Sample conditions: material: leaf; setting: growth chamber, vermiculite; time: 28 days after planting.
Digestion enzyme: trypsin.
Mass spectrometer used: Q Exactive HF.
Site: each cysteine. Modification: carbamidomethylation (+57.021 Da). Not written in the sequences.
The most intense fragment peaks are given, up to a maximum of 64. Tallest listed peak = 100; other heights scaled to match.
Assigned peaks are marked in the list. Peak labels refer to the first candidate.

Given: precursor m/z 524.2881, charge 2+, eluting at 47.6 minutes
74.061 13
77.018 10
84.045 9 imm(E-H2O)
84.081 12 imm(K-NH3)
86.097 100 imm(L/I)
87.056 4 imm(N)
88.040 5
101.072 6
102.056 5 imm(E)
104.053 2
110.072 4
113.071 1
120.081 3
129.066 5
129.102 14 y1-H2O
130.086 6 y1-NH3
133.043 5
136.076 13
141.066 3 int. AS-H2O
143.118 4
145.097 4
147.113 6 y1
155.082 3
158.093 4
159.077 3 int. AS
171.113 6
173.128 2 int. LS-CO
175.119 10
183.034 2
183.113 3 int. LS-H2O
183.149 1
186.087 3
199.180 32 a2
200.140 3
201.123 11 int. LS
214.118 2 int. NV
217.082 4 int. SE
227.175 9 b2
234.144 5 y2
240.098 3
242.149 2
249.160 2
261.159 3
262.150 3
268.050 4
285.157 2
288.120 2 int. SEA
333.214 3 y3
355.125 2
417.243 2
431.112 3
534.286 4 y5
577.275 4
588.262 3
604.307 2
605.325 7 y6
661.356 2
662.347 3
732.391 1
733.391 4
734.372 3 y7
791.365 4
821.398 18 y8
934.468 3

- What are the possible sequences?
  ILSEASNVSK - 0.99

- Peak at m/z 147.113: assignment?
  Peak m/z 147.113 -> y1: the last residue (K), charge 1+.

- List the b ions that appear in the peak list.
  b2.

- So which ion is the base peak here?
  The ion imm(L/I) accounts for m/z 86.097: the immonium ion of leucine or isoleucine.

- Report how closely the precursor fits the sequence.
  Error in ppm: +0.8 (calculated m/z 524.2877).